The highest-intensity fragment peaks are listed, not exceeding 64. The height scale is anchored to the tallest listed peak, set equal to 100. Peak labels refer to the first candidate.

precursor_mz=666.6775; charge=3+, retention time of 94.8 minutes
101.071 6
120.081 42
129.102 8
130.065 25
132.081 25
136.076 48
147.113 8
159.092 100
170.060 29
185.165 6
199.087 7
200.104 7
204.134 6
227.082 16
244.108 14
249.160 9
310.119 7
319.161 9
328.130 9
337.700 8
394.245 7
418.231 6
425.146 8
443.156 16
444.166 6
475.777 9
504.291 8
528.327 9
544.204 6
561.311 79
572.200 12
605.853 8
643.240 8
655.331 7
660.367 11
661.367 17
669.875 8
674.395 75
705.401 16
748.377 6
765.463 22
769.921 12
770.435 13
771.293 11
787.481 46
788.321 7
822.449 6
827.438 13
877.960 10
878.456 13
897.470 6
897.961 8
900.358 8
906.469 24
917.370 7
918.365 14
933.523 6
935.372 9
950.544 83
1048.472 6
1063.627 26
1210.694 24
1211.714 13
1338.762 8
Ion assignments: 147.11 -> y1 +K, 504.29 -> y4 +NRS, 561.31 -> y5 +G, 674.40 -> y6 +L, 337.70 -> y6^2+, 787.48 -> y7 +I, 394.25 -> y7^2+, 950.54 -> y8 +Y, 475.78 -> y8^2+, 1063.63 -> y9 +I, 1210.69 -> y10 +F, 605.85 -> y10^2+, 1338.76 -> y11 +Q, 669.88 -> y11^2+, 705.40 -> y12^2+ +A, 769.92 -> y13^2+ +E, 827.44 -> y14^2+ +D, 877.96 -> y15^2+ +T, 906.47 -> y16^2+ +G, 244.11 -> b2 +WG, 788.32 -> b7, 1048.47 -> b9 +FI, 129.10 -> y1-H2O, 933.52 -> y8-NH3, 661.37 -> y11-NH3^2+, 897.47 -> y16-H2O^2+, 897.96 -> y16-NH3^2+, 771.29 -> b7-NH3, 917.37 -> b8-H2O, 918.37 -> b8-NH3, 200.10 -> int(AQ), 101.07 -> imm(Q), 120.08 -> imm(F), 136.08 -> imm(Y), 159.09 -> imm(W), 878.46 -> y15^2+ isotope
ID: WGTDEAQFIYILGNRSK
Probability: 99%
Alternative assignments: -
Elemental formula: C91H136N24O27
Calculated mass: 1997.0007 Da
Error: +5.0 ppm
Explained intensity: 71%
Bond coverage: 14 of 16
Observed mass: 1997.011 Da
Residues the ladder does not order: N14-S16

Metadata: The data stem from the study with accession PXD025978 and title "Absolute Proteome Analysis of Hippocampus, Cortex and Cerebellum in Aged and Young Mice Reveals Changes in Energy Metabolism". The origin of the sample is Mus musculus. Experimental condition: strain: C57BL/10J; extract: SDS lysate, MED FASP LysC and trypsin digest. The peptides result from digestion with trypsin. MS instrument: Q Exactive HF | fragmentation: HCD.